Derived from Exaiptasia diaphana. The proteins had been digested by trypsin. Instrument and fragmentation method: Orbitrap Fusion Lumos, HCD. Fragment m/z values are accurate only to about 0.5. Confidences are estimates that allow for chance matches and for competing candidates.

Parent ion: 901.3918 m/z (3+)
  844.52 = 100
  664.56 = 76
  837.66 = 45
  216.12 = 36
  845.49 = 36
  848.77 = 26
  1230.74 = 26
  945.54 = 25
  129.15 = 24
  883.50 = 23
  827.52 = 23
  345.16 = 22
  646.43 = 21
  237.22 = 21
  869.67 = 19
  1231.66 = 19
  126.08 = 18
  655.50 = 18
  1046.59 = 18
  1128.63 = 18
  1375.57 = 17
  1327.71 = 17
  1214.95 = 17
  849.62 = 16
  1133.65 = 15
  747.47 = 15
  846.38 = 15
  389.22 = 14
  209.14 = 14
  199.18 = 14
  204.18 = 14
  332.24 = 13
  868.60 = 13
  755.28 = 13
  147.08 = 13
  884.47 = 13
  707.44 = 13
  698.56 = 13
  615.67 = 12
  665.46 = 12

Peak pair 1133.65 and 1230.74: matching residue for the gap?
The step is 97.09; proline (P) has residue mass 97.05 and matches it.

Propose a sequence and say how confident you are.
{"SQEWTETHESC(+57.02)PPSTTPTGEQNAK": "99%"}

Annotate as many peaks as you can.
147.08 -> y1 | 332.24 -> y3 | 646.43 -> y6 | 747.47 -> y7 | 844.52 -> y8 | 945.54 -> y9 | 1046.59 -> y10 | 1133.65 -> y11 | 1230.74 -> y12 | 1327.71 -> y13 | 664.56 -> y13(2+) | 216.12 -> b2 | 345.16 -> b3 | 1128.63 -> b9 | 1375.57 -> b11 | 129.15 -> y1-H2O | 827.52 -> y8-NH3 | 655.50 -> y13-H2O(2+) | 199.18 -> b2-NH3 | 845.49 -> y8 13C | 1231.66 -> y12 13C

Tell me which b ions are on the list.
b2, b3, b9 and b11.